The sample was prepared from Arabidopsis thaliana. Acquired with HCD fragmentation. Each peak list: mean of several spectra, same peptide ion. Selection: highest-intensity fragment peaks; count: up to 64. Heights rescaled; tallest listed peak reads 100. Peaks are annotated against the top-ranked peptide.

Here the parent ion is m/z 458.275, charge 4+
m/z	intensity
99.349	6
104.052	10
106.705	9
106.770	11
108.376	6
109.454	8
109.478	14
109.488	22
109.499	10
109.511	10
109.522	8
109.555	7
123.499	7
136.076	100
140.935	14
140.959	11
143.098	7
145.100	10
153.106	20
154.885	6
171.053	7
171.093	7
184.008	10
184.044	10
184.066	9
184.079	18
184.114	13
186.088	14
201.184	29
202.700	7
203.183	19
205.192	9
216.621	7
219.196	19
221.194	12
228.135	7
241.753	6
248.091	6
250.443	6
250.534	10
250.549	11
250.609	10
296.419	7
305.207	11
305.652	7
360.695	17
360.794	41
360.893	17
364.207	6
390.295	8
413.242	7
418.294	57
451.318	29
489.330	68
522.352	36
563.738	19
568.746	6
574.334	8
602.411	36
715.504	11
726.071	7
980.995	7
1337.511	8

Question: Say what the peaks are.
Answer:
- 451.32: y1 +K[+304.2054]
- 522.35: y2 +A
- 418.29: b1 +[+304.2054]-I
- 489.33: b2 +A
- 602.41: b3 +I
- 715.50: b4 +L
- 390.30: a1
- 104.05: imm. M
- 136.08: imm. Y
- 305.21: cleaved tag

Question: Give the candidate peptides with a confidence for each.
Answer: [+304.2054]-IAILNANYMAK[+304.2054] - 99%

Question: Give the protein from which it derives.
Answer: Glycine dehydrogenase (decarboxylating) 1, mitochondrial (GLDP1, Q94B78), residues 855 to 865 (not unique: other genes encoding it, 1).

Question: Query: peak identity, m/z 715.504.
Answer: Ion: b4. m/z: 715.504. Corresponds to the first 4 residues (IAIL), charge 1+.

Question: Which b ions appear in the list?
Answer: b1, b2, b3 and b4.